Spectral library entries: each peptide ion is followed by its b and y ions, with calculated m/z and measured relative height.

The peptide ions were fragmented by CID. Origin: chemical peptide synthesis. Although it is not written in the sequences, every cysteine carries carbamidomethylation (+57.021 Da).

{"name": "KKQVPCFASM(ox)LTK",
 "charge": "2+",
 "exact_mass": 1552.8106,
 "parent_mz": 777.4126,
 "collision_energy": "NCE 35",
 "mass_to_charge": [257.197, 371.207, 385.256, 444.742, 523.776, 581.377, 585.288, 649.318, 704.360, 713.365, 741.408, 1169.569, 1297.628, 1407.712, 1425.723],
 "abundance": [3, 4, 2, 1, 1, 4, 4, 14, 25, 100, 2, 11, 5, 55, 44],
 "ann": ["b2", "b6++", "b3", "b7++", "b9++", "b5", "y10++", "y11++", "b12++", "y12++", "b6", "y10", "y11", "b12", "y12"]}

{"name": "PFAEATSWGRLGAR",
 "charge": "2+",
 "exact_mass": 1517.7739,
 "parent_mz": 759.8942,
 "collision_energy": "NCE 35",
 "mass_to_charge": [245.128, 246.156, 303.178, 316.166, 416.262, 445.208, 451.751, 502.275, 516.245, 537.794, 552.267, 572.363, 602.315, 608.809, 617.293, 629.384, 637.834, 672.838, 704.325, 711.368, 815.464, 890.404, 902.495, 1003.543, 1074.580, 1103.527, 1203.623, 1216.611, 1273.632, 1274.660, 1344.670],
 "abundance": [19, 4, 7, 21, 21, 18, 4, 7, 13, 100, 3, 4, 7, 1, 6, 12, 17, 4, 5, 33, 9, 2, 10, 9, 11, 17, 3, 6, 4, 7, 29],
 "ann": ["b2", "y2", "y3", "b3", "y4", "b4", "y8++", "y9++", "b5", "y10++", "b10++", "y5", "y11++", "b11++", "b6", "y6", "y12++", "b13++", "b7", "y13++", "y7", "b8", "y8", "y9", "y10", "b10", "y11", "b11", "b12", "y12", "b13"]}

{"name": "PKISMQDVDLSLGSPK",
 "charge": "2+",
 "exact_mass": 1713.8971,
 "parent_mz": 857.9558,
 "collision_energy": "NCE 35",
 "mass_to_charge": [244.166, 331.198, 339.239, 388.219, 426.271, 458.261, 501.303, 507.750, 515.774, 557.312, 564.292, 588.335, 645.324, 664.350, 685.370, 688.840, 692.861, 701.419, 736.377, 745.382, 784.903, 800.397, 809.429, 816.446, 899.466, 915.515, 1014.492, 1030.542, 1127.577, 1158.600, 1214.609, 1289.641, 1327.693, 1376.673, 1384.714, 1471.746, 1489.757, 1568.799],
 "abundance": [3, 7, 23, 7, 5, 3, 8, 3, 3, 22, 7, 22, 7, 5, 25, 3, 15, 53, 13, 10, 20, 45, 30, 45, 27, 45, 57, 48, 25, 43, 15, 33, 18, 100, 10, 38, 63, 7],
 "ann": ["y2", "y3", "b3", "y4", "b4", "y9++", "y5", "b9++", "y10++", "b5", "b10++", "y6", "y12++", "b12++", "b6", "y13++", "b13++", "y7", "b14++", "y14++", "b15++", "b7", "y15++", "y8", "b8", "y9", "b9", "y10", "b10", "y11", "b11", "y12", "b12", "y13", "b13", "b14", "y14", "b15"]}